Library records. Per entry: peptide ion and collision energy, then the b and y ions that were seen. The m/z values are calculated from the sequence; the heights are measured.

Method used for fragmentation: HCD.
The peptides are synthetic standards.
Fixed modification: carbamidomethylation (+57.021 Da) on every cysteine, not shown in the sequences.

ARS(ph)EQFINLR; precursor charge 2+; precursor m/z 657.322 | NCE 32
919.50   1000 y7
175.12   970 y1
790.46   950 y6
662.40   710 y5
402.25   570 y3
228.15   480 b2
515.33   430 y4
799.31   400 b6
395.14   350 b3
1026.44   330 b8
1086.50   310 y8
652.25   300 b5
912.40   300 b7
288.20   290 y2
1139.52   230 b9
621.80   140 y9^2+

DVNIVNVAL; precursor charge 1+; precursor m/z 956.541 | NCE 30
329.15   1000 b3
442.23   650 b4
754.41   210 b7
541.30   180 b5
215.10   110 b2
655.34   110 b6
203.14   20 y2

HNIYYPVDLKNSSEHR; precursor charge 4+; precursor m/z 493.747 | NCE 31
641.33   1000 y11^2+
528.26   980 b4
543.27   610 y9^2+
691.32   470 b5
365.19   430 b3
729.33   400 y6
427.89   350 y11^3+
592.80   330 y10^2+
485.76   220 y8^2+
252.11   210 b2
615.28   160 y5
429.21   150 y7^2+
857.42   150 y7
175.12   110 y1
312.18   90 y2
1085.53   90 y9
970.51   70 y8
722.86   60 y12^2+
441.22   50 y3
482.25   30 y12^3+
264.63   20 b4^2+
324.17   20 y8^3+
346.16   20 b5^2+
394.69   20 b6^2+

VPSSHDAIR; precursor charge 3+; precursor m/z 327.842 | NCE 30
306.17   1000 y5^2+
474.27   990 y4
393.20   810 y7^2+
359.24   790 y3
785.39   790 y7
175.12   520 y1
349.68   490 y6^2+
698.36   470 y6
611.33   380 y5
441.73   290 y8^2+
288.20   130 y2
197.13   30 b2

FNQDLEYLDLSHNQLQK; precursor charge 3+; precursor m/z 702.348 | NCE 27
858.43   1000 y14^2+
744.38   920 y12^2+
262.12   880 b2
922.46   880 y15^2+
679.86   840 y11^2+
800.92   770 y13^2+
979.48   380 y16^2+
598.33   340 y10^2+
854.45   330 y7
1082.56   270 y9
541.78   210 y9^2+
767.42   200 y6
147.11   180 y1
630.36   170 y5
390.18   160 b3
275.17   150 y2
484.27   150 y8^2+
967.53   150 y8
505.20   140 b4
1195.64   140 y10
1358.71   100 y11
388.26   90 y3
427.73   80 y7^2+
384.21   60 y6^2+
516.31   60 y4
747.33   50 b6
618.29   40 b5
910.39   30 b7
1487.75   30 y12
1138.51   20 b9